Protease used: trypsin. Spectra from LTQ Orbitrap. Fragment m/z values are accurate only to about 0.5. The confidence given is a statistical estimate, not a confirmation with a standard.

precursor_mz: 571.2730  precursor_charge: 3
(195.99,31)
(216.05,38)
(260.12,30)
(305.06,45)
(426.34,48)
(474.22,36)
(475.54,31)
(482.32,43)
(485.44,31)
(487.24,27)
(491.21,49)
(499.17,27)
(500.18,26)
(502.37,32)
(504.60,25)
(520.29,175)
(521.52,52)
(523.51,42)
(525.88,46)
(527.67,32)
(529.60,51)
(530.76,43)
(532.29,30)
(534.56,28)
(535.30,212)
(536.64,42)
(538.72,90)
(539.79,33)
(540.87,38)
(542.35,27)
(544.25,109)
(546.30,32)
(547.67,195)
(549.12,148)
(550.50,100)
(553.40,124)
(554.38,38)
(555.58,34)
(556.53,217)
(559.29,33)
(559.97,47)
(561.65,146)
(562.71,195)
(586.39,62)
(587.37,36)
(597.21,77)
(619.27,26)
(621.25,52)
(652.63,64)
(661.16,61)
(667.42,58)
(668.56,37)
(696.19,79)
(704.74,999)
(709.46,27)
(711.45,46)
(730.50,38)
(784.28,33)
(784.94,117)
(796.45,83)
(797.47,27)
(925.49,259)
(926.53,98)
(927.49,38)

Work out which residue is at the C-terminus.
Lysine (K)

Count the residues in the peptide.
Number of residues: 14.

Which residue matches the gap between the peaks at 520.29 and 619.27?
Taking the difference yields 98.98, in agreement with valine (V), residue mass 99.07.

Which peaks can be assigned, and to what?
260.12 -> y2 | 305.06 -> b2 | 426.34 -> y7++ | 520.29 -> b4 | 547.67 -> y9++ | 586.39 -> y5 | 619.27 -> b5 | 704.74 -> y12++

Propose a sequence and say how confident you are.
[Carbamidomethyl]-SC[Carbamidomethyl]SQVLEHQPDNIK
P(correct): 85%

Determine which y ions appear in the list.
y2, y5, y7, y9 and y12.